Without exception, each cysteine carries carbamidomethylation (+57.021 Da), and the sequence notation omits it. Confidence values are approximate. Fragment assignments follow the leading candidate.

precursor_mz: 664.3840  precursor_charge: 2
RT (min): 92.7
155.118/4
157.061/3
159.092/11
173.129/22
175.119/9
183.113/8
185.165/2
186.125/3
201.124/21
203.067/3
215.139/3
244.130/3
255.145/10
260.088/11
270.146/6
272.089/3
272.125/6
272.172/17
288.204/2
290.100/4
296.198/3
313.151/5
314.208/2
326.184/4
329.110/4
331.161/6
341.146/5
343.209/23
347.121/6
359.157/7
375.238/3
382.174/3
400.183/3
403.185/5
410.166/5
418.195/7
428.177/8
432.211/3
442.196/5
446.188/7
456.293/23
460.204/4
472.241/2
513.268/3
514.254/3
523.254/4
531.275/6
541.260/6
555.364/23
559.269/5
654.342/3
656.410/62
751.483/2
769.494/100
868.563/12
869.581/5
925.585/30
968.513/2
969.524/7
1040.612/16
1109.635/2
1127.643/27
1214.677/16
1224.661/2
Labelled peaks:
175.12  y1
272.17  y2
343.21  y3
456.29  y4
555.36  y5
656.41  y6
769.49  y7
868.56  y8
925.59  y9
1040.61  y10
1127.64  y11
1214.68  y12
201.12  b2
403.19  b4
460.20  b5
559.27  b6
255.15  y2-NH3
326.18  y3-NH3
751.48  y7-H2O
1109.64  y11-H2O
183.11  b2-H2O
270.15  b3-H2O
442.20  b5-H2O
541.26  b6-H2O
654.34  b7-H2O
173.13  a2
432.21  a5
531.28  a6
203.07  internal SD
215.14  internal LT
260.09  internal SDG
272.09  internal SSD-H2O
272.13  internal DGV
290.10  internal SSD
296.20  internal VLT-H2O
314.21  internal VLT
347.12  internal SSDG
359.16  internal SDGV
Interpretation: LSSDGVLTVIAPR
Conf.: 99%
Close rivals: none close
Modified residues: none; Precursor error: +2.1 ppm; Share of listed intensity explained: 82%; Backbone bonds with an ion: 12 of 12; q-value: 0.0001; From protein: Heat shock protein hsp20.1 (Hsp20.1, Q5R1P6); Protein positions: 129-141; Organism: Bombyx mori; Precursor neutral mass: 1326.753 Da; Stretches of unproven order: none

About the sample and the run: The sample analysed here came from Bombyx mori. Recorded for this sample: material: whole animal; time: egg, freshly laid (white); stage: egg. The proteins underwent trypsin digestion. Data were collected with HCD fragmentation on Orbitrap Exploris 480.